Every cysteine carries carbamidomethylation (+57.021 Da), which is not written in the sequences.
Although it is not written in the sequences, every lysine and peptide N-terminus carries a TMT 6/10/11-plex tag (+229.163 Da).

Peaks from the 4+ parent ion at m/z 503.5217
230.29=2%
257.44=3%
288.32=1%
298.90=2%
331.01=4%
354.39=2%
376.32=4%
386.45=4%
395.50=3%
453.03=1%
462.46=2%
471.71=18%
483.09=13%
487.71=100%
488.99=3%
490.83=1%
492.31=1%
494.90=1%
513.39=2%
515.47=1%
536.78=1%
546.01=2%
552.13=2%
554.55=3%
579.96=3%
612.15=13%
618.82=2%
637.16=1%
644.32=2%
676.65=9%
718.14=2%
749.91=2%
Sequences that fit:
1. M(ox)MELKDEM(ox)HK	50%
2. MM(ox)ELKDEM(ox)HK	45%
From protein: Uncharacterized protein (PAPYR_6968, A0ABQ8UDY3)
Peak assignments (top candidate): 376.32 y1+, 513.39 y2+, 257.44 y2++, 331.01 y3++, 395.50 y4++, 554.55 b5++, 612.15 b6++, 676.65 b7++, 749.91 b8++

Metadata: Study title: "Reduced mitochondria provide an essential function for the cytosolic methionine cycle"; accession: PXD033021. Organism(s): Paratrimastix pyriformis. Experimental condition: material: cells; tmt channels: differential centrifugation subcellular fractions (LOPIT). Proteolysis was carried out with trypsin. Data were collected with CID fragmentation on Orbitrap Fusion. Fragments were measured at unit resolution, so match them within 0.5 m/z.